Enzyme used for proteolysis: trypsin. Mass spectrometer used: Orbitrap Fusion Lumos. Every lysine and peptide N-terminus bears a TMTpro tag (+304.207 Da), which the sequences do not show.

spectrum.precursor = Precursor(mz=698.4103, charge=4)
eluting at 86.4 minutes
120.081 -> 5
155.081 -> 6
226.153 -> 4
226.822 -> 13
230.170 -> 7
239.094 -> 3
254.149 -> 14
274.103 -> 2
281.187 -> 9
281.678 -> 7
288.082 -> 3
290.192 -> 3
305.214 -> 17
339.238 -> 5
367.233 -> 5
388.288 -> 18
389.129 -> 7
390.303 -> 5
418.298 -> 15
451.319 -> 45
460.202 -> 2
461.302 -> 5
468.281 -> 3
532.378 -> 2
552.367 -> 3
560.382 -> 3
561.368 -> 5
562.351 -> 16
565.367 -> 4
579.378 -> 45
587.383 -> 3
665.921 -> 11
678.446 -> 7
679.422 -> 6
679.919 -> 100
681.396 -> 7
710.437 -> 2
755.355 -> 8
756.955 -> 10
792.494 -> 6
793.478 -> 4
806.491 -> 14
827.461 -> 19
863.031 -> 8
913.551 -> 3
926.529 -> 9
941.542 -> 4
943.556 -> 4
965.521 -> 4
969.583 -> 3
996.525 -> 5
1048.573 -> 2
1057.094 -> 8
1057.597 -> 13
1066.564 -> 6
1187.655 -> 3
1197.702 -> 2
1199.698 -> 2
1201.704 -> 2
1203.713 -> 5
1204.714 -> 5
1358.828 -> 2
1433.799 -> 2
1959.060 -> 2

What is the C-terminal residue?
K, that is, lysine.

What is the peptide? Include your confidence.
IFDFVKPGVITGDDVQK
P(correct): 99%
Other contenders: none found

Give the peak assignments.
120.081: imm(F), 155.081: PG internal, 254.149: PGV internal, 274.103: TGD internal, 281.678: y2-NH3++, 288.082: GDD internal, 290.192: y2++, 305.214: intact tag, 367.233: PGVI internal, 389.129: TGDD internal, 390.303: a1, 418.298: b1, 451.319: y1, 468.281: PGVIT internal, 532.378: VK internal, 561.368: y2-H2O, 562.351: y2-NH3, 565.367: b2, 579.378: y2, 587.383: KPG internal, 678.446: y3, 679.919: b6++, 756.955: b8++, 793.478: y4, 806.491: b9++, 827.461: b4, 863.031: b10++, 913.551: b11++, 926.529: b5, 965.521: y6, 1057.094: b14++, 1057.597: b14++ M+1, 1066.564: y7, 1358.828: b6